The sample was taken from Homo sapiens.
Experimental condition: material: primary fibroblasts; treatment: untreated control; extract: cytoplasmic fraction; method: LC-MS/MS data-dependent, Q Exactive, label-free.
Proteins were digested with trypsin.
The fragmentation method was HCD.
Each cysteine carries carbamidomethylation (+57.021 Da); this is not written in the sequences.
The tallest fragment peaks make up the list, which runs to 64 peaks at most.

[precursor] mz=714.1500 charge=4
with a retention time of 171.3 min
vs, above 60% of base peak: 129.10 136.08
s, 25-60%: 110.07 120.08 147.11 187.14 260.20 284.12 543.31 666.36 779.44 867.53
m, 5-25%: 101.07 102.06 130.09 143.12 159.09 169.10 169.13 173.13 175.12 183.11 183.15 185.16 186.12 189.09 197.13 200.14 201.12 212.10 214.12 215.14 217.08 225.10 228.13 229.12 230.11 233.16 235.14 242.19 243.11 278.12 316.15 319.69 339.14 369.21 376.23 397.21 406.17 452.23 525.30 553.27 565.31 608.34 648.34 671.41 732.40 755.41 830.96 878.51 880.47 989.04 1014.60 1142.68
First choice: TLSHNLLVSEVYNQLKFPVKPADLK (secure)
Modifications: none
Monoisotopic mass: 2852.5800 Da
Matched intensity: 80%
Protein: Cullin-4B (CUL4B, Q13620)
Species: Homo sapiens
Precursor neutral mass: 2852.571 Da
What each peak is: y1 +K = 147.11; y2 +L = 260.20; y5 +PAD = 543.31; y6 +K = 671.41; y8 +PV = 867.53; y9 +F = 1014.60; y10 +K = 1142.68; b2 +TL = 215.14; b5 +SHN = 553.27; b6 +L = 666.36; b7 +L = 779.44; b8 +V = 878.51; y1-18 = 129.10; y1-17 = 130.09; y2-18 = 242.19; b2-18 = 197.13; b6-18 = 648.34; a2 = 187.14; PA internal = 169.10; LS-28 internal = 173.13; LS-18 internal = 183.11; SE-28 internal = 189.09; NL-28 internal = 200.14; LS internal = 201.12; SE internal = 217.08; SH internal = 225.10; NL internal = 228.13; EV internal = 229.12; NQ internal = 243.11; YN internal = 278.12; PAD internal = 284.12; VSE internal = 316.15; SHN internal = 339.14; PADL internal = 397.21; YNQ internal = 406.17; LSHN internal = 452.23; imm. Q = 101.07; imm. E = 102.06; imm. H = 110.07; imm. F = 120.08; imm. Y = 136.08